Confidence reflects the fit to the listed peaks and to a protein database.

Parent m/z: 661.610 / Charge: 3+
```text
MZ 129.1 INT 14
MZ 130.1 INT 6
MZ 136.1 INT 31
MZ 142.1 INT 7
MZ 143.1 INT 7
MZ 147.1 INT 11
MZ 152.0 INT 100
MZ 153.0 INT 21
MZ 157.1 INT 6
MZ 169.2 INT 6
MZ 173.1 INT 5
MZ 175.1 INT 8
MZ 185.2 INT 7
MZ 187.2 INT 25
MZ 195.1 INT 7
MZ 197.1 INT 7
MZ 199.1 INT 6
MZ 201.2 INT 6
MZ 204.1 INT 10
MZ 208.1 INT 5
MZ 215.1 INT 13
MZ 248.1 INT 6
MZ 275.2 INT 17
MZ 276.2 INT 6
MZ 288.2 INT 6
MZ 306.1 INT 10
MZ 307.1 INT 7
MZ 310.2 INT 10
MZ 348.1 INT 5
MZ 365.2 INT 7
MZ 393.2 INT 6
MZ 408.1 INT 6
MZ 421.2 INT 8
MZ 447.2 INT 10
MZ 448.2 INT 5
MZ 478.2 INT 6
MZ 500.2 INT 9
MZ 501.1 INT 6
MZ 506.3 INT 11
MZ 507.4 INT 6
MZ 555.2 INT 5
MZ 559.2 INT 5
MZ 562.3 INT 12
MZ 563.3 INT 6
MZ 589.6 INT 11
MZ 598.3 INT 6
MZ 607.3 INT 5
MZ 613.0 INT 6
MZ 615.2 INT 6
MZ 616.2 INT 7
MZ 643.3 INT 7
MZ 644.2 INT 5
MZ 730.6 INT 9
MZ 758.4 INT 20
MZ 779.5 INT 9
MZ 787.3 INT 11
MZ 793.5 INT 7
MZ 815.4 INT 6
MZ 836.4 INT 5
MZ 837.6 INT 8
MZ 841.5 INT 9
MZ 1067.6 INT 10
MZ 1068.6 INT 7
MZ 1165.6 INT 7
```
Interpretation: LTLS[Phospho]EGHPET[Phospho]PVDGDAGK, 95%
Chemical formula: C77H125N21O36P2
Explained intensity: 28%
Source protein: Protein prune homolog 2 (Prune2, Q52KR3)
Residues: 2303-2320
Organism: Mus musculus
Labelled peaks: 129.1 y1-18, 147.1 y1, 187.2 a2 or y2-17, 197.1 b2-18, 204.1 y2, 215.1 b2, 275.2 y3, 310.2 b3-18, 447.2 y5, 562.3 y6, 758.4 y8, 779.5 y15-98^2, 841.5 b16-98^2 or y9-98, 1067.6 y11-98, 1165.6 y11

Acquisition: Taxonomy: Mus musculus. Measured on Orbitrap Fusion Lumos. MS2 resolution: low (0.5 m/z tolerance).